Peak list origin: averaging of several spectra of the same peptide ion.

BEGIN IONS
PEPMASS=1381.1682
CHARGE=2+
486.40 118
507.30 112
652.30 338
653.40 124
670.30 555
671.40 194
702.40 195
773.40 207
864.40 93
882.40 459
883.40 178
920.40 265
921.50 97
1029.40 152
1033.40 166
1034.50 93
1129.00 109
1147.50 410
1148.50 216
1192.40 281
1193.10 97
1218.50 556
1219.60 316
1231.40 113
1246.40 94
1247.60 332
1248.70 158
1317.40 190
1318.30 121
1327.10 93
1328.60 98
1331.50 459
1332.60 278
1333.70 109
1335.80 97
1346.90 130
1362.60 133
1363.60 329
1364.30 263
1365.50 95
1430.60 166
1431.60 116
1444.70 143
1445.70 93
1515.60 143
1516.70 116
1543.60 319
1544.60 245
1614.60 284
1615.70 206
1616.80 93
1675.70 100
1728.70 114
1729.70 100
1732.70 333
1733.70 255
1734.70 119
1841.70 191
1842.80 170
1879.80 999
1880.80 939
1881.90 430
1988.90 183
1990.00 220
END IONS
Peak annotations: 486.40 [y5], 702.40 [y7], 773.40 [y8], 920.40 [y9], 1033.40 [y10], 1147.50 [y11], 1218.50 [y12], 1331.50 [y13], 1444.70 [y14], 1515.60 [y15], 1675.70 [y16], 1732.70 [y17], 1879.80 [y18], 507.30 [b4], 670.30 [b5], 882.40 [b7], 1029.40 [b8], 1246.40 [b10], 1317.40 [b11], 1430.60 [b12], 1543.60 [b13], 1614.60 [b14], 1728.70 [b15], 1841.70 [b16], 1988.90 [b17], 652.30 [b5-18], 864.40 [b7-18], 653.40 [b5-18 isotope], 671.40 [b5 isotope], 883.40 [b7 isotope], 921.50 [y9 isotope], 1034.50 [y10 isotope], 1148.50 [y11 isotope], 1219.60 [y12 isotope], 1318.30 [b11 isotope], 1332.60 [y13 isotope], 1431.60 [b12 isotope], 1445.70 [y14 isotope], 1516.70 [y15 isotope], 1544.60 [b13 isotope], 1615.70 [b14 isotope], 1729.70 [b15 isotope], 1733.70 [y17 isotope], 1842.80 [b16 isotope], 1880.80 [y18 isotope], 1990.00 [b17 isotope]
Assignment: YSQKYPDFGC[+57.0215]ALLANLFASEGQPGK
P(correct): 99%
Elemental formula: C125H185N31O38S
Cleavages seen: 15 of 24
Source protein: Ester hydrolase C11orf54 homolog (Q5U2Q3)
Protein positions: 145-169
Stretches of unproven order: Y1-K4, P6-D7, S19-E20, G21-K25

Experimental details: The specimen is from Rattus norvegicus. Fragmentation | CID. Fragment masses are of low resolution, good to about 0.5 m/z.